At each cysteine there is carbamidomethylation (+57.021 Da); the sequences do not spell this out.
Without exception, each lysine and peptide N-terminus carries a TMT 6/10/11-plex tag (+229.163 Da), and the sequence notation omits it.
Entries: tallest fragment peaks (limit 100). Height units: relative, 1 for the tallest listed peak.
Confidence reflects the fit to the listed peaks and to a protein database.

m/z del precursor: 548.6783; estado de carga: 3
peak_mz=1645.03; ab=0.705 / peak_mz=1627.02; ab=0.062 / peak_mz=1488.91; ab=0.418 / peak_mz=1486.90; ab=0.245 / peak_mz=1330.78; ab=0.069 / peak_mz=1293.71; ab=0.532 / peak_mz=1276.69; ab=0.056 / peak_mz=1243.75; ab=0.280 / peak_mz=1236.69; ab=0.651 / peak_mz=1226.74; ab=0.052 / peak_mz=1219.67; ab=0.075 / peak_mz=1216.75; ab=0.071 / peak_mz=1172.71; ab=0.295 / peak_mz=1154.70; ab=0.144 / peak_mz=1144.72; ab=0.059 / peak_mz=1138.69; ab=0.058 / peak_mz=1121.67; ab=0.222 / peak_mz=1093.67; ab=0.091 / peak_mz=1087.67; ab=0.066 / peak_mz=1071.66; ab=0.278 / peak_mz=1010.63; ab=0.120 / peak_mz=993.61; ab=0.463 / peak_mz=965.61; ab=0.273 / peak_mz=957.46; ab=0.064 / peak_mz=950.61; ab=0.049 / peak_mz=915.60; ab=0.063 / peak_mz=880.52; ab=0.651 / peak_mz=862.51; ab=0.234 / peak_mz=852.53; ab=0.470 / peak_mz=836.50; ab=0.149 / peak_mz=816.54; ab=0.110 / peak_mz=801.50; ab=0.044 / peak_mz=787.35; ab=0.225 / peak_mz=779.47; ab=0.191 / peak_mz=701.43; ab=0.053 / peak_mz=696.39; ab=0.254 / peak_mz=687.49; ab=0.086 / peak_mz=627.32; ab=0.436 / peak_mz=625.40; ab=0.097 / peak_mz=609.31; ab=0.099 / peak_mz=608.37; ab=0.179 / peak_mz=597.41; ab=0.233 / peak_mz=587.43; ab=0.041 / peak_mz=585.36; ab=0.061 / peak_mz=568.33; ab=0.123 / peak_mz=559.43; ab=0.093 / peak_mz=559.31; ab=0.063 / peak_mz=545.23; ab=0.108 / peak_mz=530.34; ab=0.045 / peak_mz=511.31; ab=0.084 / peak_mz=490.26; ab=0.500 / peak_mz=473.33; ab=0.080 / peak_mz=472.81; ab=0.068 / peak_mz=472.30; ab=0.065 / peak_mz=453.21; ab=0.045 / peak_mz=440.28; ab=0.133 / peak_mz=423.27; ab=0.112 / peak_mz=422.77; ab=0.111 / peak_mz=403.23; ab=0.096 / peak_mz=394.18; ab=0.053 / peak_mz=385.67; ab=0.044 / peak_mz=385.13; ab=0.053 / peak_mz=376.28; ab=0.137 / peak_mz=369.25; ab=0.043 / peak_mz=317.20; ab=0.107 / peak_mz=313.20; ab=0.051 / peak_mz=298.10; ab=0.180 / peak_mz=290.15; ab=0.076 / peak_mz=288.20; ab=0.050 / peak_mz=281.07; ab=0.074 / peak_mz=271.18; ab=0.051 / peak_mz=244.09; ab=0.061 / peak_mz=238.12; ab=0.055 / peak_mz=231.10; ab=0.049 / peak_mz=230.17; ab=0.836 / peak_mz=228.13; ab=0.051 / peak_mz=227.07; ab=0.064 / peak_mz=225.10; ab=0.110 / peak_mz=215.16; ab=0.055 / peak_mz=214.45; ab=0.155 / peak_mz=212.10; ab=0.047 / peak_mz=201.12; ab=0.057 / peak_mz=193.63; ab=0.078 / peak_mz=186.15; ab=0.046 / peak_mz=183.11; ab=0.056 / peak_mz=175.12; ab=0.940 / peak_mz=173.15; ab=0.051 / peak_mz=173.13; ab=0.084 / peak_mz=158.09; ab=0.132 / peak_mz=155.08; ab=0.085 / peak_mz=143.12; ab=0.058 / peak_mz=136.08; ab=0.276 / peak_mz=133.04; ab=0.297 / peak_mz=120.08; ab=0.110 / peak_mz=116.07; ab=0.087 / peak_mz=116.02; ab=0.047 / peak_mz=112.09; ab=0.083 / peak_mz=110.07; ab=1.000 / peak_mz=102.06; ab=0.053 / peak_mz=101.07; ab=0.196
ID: KQEVQTAILR (very high, 99%)
Theoretical neutral mass: 1643.0136 Da; Matched intensity: 24%; Backbone bonds with an ion: 8 of 9; Protein: Apoptosis-stimulating of p53 protein 1 (PPP1R13B, Q96KQ4); Location: 225-234; Neutral mass: 1643.013 Da; Order not fixed by the main ion series: Q2-E3
Assigned peaks:
175.12,y1+
230.17,whole tag
1172.71,b6+
1243.75,b7+
1071.66,b5+
101.07,Imm-Q
1154.70,b6-H2O+
158.09,y1-NH3+
423.27,b3++ isotope
422.77,b3++
816.54,a3+
559.43,a1+
687.49,a2+
112.09,Imm-R-NH3
472.81,b4++ isotope
472.30,b4++
1144.72,a6+
102.06,Imm-E
701.43,y6+
271.18,y2-NH3+
288.20,y2+
587.43,b1+

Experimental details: The sample comes from Homo sapiens. Sample conditions: strain: iPSC line with NKX2-1 GFP and SFTPC tdTomato reporters; material: iPSC-derived alveolar epithelial type 2 cells; genotype: doxycycline-inducible KRAS G12D in AAVS1; extract: whole proteome; tmt mix: doxycycline vs vehicle. Digestion: trypsin. MS used: Q Exactive HF-X. Multiply charged fragments may be listed at their singly charged m/z, since the data were charge-deconvoluted.